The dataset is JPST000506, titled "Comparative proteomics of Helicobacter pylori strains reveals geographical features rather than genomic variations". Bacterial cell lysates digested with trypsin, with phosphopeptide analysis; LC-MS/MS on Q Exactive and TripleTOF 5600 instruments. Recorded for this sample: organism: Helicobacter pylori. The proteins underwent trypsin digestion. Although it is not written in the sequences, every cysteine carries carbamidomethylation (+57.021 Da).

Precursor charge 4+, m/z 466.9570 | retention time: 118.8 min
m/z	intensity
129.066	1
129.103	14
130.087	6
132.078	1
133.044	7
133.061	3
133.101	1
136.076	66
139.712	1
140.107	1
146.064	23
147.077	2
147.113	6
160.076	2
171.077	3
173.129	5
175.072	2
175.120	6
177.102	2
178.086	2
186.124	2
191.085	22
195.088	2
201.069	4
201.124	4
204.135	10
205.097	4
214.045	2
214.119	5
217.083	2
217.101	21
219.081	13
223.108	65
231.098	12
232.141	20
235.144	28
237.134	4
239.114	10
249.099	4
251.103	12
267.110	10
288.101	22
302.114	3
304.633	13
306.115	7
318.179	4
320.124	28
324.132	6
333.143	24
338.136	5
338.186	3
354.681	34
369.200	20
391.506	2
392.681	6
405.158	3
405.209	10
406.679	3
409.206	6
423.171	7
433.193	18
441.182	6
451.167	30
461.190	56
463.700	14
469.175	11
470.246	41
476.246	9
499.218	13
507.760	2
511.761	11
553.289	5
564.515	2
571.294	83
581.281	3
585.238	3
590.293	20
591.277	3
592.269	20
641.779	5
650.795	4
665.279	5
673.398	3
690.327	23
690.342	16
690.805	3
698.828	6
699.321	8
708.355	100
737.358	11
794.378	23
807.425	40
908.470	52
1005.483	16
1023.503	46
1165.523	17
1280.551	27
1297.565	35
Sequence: MSSYVNCN[Deamidated]TVHTTHGR, 85% or MSSYVN[Deamidated]CNTVHTTHGR, 15%
Calculated monoisotopic mass: 1863.7992 Da
Labelled peaks, taking the likeliest candidate:
m/z 175.120: y1
m/z 232.141: y2
m/z 369.200: y3
m/z 470.246: y4
m/z 571.294: y5
m/z 708.355: y6
m/z 354.681: y6++
m/z 807.425: y7
m/z 908.470: y8
m/z 1023.503: y9
m/z 592.269: y10++
m/z 1297.565: y11
m/z 433.193: y11+++
m/z 698.828: y12++
m/z 219.081: b2
m/z 306.115: b3
m/z 469.175: b4
m/z 553.289: y5-H2O
m/z 690.342: y6-H2O
m/z 1005.483: y9-H2O
m/z 1165.523: y10-H2O
m/z 1280.551: y11-NH3
m/z 201.069: b2-H2O
m/z 288.101: b3-H2O
m/z 451.167: b4-H2O
m/z 191.085: a2
m/z 441.182: a4
m/z 147.077: SS-CO internal
m/z 173.129: TV-CO internal
m/z 175.072: SS internal
m/z 186.124: VN-CO internal
m/z 195.088: HG internal
m/z 201.124: TV internal
m/z 214.119: VN internal
m/z 217.083: N[Deamidated]T internal
m/z 223.108: SY-CO internal
m/z 237.134: VH internal
m/z 239.114: HT internal
m/z 251.103: SY internal
m/z 320.124: SSY-H2O internal
m/z 338.136: SSY internal
m/z 133.044: Imm-C(cam)
m/z 136.076: Imm-Y